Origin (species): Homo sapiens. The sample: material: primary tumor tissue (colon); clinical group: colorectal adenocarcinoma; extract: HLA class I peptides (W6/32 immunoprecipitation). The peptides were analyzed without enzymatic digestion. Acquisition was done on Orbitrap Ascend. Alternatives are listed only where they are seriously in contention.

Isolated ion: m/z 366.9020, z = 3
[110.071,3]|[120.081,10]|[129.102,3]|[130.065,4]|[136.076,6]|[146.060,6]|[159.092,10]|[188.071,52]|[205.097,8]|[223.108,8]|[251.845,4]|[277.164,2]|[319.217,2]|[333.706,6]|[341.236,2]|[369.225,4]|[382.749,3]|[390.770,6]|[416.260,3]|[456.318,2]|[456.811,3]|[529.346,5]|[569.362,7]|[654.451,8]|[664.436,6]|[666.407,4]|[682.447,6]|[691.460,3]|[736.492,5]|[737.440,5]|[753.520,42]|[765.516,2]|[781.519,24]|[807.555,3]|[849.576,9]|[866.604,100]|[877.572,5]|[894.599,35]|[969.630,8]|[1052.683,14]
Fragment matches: 159.092 immonium W, 205.097 y1, 382.749 b7-NH3++, 569.362 b5, 654.451 a6, 664.436 b6-H2O, 682.447 b6, 753.520 a7, 781.519 b7, 866.604 a8, 877.572 b8-NH3, 894.599 b8
Hits:
- RGARKIVLW (confidence 99%)
PTMs: none; Elemental formula: C51H87N17O10; Source protein: Short-chain dehydrogenase/reductase 3 (DHRS3, O75911); Location: 61-69; Organism: Homo sapiens; Residues the ladder does not order: R1-K5